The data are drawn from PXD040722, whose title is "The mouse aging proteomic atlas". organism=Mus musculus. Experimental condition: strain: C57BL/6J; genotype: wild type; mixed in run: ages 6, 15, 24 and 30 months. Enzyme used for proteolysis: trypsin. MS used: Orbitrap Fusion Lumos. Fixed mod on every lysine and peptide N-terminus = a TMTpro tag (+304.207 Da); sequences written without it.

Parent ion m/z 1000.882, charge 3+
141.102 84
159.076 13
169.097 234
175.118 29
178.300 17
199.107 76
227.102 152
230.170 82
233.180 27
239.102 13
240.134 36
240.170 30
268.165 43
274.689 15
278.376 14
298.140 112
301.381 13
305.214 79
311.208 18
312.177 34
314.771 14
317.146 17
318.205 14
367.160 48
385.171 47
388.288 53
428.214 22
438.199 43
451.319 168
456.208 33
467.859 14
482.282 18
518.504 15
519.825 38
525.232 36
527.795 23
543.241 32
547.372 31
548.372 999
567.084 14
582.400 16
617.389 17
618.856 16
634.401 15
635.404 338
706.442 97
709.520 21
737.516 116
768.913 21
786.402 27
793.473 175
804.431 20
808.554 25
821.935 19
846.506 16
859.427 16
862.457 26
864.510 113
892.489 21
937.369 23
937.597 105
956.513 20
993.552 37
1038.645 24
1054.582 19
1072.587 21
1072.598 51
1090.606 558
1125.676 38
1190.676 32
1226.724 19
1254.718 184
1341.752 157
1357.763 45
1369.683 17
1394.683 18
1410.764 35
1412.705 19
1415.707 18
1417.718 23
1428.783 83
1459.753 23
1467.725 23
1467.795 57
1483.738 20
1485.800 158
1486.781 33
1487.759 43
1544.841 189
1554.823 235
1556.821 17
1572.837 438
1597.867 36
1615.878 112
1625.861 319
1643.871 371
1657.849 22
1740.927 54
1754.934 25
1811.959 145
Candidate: KAETSESSGSAPAVPEASASPK (confidence 99%)
Mods: only the fixed ones; Elemental formula: C110[13C]21H217N27[15N]6O45; Intensity explained: 85%; Backbone bonds with an ion: 21 of 21; Organism: Mus musculus; Measured neutral mass: 2999.624 Da; Termini: one end was not made by the enzyme
Ion assignments: internal AP-CO = 141.102 | internal SA = 159.076 | internal AP = 169.097 | internal PE-CO = 199.107 | internal PE = 227.102 | internal APA = 240.134 | internal PAV = 268.165 | y2^2 = 274.689 | internal PEA = 298.140 | cleaved tag = 305.214 | internal ASAS = 317.146 | y3^2 = 318.205 | internal PEAS = 385.171 | y1 = 451.319 | internal PEASA = 456.208 | b4^2 = 519.825 | internal PEASAS = 543.241 | y2 = 548.372 | y3-H2O = 617.389 | b6-H2O^2 = 618.856 | y3 = 635.404 | y4 = 706.442 | a1 = 709.520 | b1 = 737.516 | y5 = 793.473 | b2 = 808.554 | y15-NH3^2 = 821.935 | y6-H2O = 846.506 | b12-NH3^2 = 862.457 | y6 = 864.510 | b3 = 937.597 | y7 = 993.552 | b4 = 1038.645 | y8-H2O = 1072.598 | y8 = 1090.606 | b5 = 1125.676 | a6 = 1226.724 | b6 = 1254.718 | b7 = 1341.752 | y11 = 1357.763 | b8-H2O = 1410.764 | b8 = 1428.783 | b9-H2O = 1467.795 | b9 = 1485.800 | a10 = 1544.841 | b10-H2O = 1554.823 | b10 = 1572.837 | a11 = 1615.878 | b11-H2O = 1625.861 | b11 = 1643.871 | b12 = 1740.927 | b13 = 1811.959